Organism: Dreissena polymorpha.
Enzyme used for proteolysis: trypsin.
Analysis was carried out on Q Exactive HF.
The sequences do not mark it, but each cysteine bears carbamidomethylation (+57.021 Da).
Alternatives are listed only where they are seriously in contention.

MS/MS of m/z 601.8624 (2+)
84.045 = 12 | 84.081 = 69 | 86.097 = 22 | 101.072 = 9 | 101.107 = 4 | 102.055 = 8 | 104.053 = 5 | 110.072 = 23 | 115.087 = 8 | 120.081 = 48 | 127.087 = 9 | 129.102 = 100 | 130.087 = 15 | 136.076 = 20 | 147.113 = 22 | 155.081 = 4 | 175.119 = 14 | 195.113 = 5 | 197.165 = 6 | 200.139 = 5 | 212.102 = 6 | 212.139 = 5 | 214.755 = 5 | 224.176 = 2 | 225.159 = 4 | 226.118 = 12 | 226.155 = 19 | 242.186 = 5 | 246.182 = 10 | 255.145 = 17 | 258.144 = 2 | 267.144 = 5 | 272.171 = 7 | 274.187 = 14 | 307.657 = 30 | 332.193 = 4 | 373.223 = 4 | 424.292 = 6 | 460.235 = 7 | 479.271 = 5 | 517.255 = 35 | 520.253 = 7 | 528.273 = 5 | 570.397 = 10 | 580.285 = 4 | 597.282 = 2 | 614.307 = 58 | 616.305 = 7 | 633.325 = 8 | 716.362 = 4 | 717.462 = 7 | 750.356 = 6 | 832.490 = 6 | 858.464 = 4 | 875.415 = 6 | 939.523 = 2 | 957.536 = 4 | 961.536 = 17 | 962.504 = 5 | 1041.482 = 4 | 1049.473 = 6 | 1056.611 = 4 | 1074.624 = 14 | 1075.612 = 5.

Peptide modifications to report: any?
No modification to report.

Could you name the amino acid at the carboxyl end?
K = lysine.

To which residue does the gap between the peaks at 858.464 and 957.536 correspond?
The gap equals 99.072 and corresponds to valine (V), which has a residue mass of 99.068.

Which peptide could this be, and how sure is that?
KLEDFPKVVK
Match confidence: 99%

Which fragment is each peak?
147.113: y_1
246.182: y_2
570.397: y_5
717.462: y_6
832.490: y_7
961.536: y_8
1074.624: y_9
242.186: b_2
633.325: b_5
858.464: b_7
957.536: b_8
479.271: b_8^2
1056.611: b_9
129.102: y_1-18
130.087: y_1-17
224.176: b_2-18
225.159: b_2-17
616.305: b_5-17
939.523: b_8-18
101.107: a_1
373.223: int. FPK
424.292: int. PKVV
84.045: immonium E-18
84.081: immonium K-17
86.097: immonium L/I
102.055: immonium E
120.081: immonium F
Probable co-eluting peptide: AKAEQPQSSGGFPGGMPR, 3+, precursor 601.29. Ions: y_1 175.119, b_2 200.139, y_2 272.171, y_4 460.235, y_5 517.255, y_6 614.307, y_9 875.415